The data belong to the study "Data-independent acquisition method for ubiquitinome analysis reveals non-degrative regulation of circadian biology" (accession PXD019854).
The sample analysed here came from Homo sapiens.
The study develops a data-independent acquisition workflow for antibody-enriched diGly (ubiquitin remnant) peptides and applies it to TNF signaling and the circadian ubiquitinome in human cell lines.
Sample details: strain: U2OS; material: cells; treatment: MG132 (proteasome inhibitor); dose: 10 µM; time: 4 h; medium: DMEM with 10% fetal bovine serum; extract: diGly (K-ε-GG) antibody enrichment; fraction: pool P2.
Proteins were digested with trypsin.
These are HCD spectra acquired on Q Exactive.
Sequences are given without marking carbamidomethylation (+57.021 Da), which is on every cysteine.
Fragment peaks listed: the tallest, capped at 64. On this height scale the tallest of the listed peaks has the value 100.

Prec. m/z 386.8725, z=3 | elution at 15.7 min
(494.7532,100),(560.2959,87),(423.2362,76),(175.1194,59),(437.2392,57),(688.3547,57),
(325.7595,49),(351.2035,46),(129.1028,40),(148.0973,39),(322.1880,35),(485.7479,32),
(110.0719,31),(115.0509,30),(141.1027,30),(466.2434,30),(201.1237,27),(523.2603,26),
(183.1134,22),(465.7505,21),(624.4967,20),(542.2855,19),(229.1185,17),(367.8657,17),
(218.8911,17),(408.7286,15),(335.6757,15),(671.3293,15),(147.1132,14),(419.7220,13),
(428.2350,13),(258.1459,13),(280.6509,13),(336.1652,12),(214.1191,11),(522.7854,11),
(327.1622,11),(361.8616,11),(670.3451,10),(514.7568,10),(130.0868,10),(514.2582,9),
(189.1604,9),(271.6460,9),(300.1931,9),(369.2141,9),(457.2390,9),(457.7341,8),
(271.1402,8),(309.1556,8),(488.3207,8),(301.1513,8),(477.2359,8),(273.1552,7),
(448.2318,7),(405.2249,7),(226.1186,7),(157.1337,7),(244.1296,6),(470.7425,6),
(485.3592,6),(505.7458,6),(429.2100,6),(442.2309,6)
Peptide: LDK[GG]QHTFR, 0.99
PTMs: a diglycine remnant of ubiquitin on K3
Chemical formula: C50H79N17O15
Share of listed intensity explained: 42%
Protein: Eukaryotic translation initiation factor 3 subunit B (EIF3B, P55884)
Residues: 255-262
Organism: Homo sapiens
Neutral mass: 1157.596 Da
Order taken from the database: none
Peak labels: 175.1194 = y1 +R, 322.1880 = y2 +F, 423.2362 = y3 +T, 560.2959 = y4 +H, 280.6509 = y4 2+, 688.3547 = y5 +Q, 465.7505 = y6 2+ +K[GG], 523.2603 = y7 2+ +D, 229.1185 = b2 +LD, 405.2249 = y3-H2O, 542.2855 = y4-H2O, 271.6460 = y4-H2O 2+, 670.3451 = y5-H2O, 671.3293 = y5-NH3, 335.6757 = y5-H2O 2+, 336.1652 = y5-NH3 2+, 457.2390 = y6-NH3 2+, 514.2582 = y7-H2O 2+, 201.1237 = a2, 110.0719 = immonium H, 514.7568 = y7-H2O 2+ isotope